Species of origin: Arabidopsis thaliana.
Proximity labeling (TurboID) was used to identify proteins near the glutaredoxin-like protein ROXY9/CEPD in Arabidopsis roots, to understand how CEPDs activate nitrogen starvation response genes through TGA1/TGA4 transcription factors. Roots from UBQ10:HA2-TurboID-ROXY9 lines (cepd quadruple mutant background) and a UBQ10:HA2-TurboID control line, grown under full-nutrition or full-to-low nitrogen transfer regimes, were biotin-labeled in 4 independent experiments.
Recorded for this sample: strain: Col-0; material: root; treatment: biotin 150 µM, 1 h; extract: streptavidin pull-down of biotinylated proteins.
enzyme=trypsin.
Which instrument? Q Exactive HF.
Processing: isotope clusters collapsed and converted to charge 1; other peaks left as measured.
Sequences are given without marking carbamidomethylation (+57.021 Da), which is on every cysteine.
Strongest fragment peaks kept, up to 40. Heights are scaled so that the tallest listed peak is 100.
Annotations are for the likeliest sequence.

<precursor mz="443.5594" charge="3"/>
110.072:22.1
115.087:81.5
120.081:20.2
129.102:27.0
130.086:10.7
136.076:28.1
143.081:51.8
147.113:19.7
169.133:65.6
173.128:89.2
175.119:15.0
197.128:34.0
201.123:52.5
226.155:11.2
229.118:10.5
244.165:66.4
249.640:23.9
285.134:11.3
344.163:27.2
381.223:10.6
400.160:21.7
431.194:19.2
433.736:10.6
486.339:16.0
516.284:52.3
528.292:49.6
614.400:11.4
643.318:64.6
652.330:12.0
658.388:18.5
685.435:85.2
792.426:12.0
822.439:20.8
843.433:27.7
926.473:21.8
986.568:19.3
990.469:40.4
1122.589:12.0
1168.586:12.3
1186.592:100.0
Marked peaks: y1 +K = 147.113, y2 +P = 244.165, y3 +H = 381.223, y4 +F = 528.292, y5 +D = 643.318, y7 +SI = 843.433, y8 +M[+15.9949] = 990.469, y10 +PV = 1186.592, b2 +AA = 143.081, y1-H2O = 129.102, y1-NH3 = 130.086, y2-H2O = 226.155, y8-CH4SO = 926.473, y10-CH4SO = 1122.589, y10-H2O = 1168.586, a2 = 115.087, int(PV-CO) = 169.133, int(SI-CO) = 173.128, int(PV) = 197.128, int(SI) = 201.123, int(ID) = 229.118, int(FH) = 285.134, int(PVM[+15.9949]) = 344.163, int(DFH) = 400.160, int(PVM[+15.9949]S) = 431.194, H immonium = 110.072, F immonium = 120.081
Proposed peptides: {"AAPVM[+15.9949]SIDFHPK": "99%"}
PTMs: oxidation on M5 | Elemental formula: C60H93N15O17S | Share of listed intensity explained: 75% | Bonds covered: 8 of 11 | Precursor neutral mass: 1327.656 Da | Cleavage: one end was not made by the enzyme